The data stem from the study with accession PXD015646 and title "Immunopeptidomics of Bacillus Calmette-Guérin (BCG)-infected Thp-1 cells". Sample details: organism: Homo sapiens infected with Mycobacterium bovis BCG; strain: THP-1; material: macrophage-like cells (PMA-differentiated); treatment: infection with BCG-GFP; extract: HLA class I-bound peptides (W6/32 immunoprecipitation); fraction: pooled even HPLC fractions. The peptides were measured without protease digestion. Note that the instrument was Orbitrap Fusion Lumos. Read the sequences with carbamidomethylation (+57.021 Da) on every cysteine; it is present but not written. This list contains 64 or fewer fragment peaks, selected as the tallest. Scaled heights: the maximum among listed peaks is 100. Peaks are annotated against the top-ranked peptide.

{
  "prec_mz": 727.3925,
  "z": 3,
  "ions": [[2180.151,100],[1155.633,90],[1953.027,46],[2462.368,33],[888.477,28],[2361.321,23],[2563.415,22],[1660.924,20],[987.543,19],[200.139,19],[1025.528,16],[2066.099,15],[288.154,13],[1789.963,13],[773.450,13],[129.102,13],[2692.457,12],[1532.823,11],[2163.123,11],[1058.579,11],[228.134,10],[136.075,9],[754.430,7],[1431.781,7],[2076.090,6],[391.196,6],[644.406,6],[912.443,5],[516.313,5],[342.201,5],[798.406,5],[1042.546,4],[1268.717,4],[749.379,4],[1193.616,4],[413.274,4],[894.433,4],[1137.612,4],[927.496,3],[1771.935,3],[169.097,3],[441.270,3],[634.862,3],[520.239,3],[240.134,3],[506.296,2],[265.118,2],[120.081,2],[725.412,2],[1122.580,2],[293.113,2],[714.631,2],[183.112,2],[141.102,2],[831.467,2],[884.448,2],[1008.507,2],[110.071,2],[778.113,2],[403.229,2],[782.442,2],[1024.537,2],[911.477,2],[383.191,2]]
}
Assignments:
  403.23 y3
  516.31 y4
  644.41 y5
  773.45 y6
  888.48 y7
  987.54 y8
  1058.58 y9
  1155.63 y10
  1268.72 y11
  634.86 y11(2+)
  1431.78 y12
  1532.82 y13
  1660.92 y14
  1789.96 y15
  1953.03 y16
  2066.10 y17
  228.13 b2
  391.20 b3
  520.24 b4
  749.38 b6
  912.44 b7
  1025.53 b8
  1122.58 b9
  1193.62 b10
  894.43 b7-18
  1008.51 b8-17
  200.14 a2
  884.45 a7
  2180.15 parent
  141.10 PA-28 internal
  169.10 PA internal
  265.12 TY internal
  293.11 YE internal
  383.19 PAVD internal
  506.30 KTYL internal
  136.08 imm(Y)
Assignment: NLYEKTYLPAVDEKLRDL, very high, 99%
Monoisotopic mass: 2179.1525 Da; Precursor mass error: +1.5 ppm; Matched intensity: 72%; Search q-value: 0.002; Source protein: Apolipoprotein C-II (APOC2, P02655); Position in protein: 57-74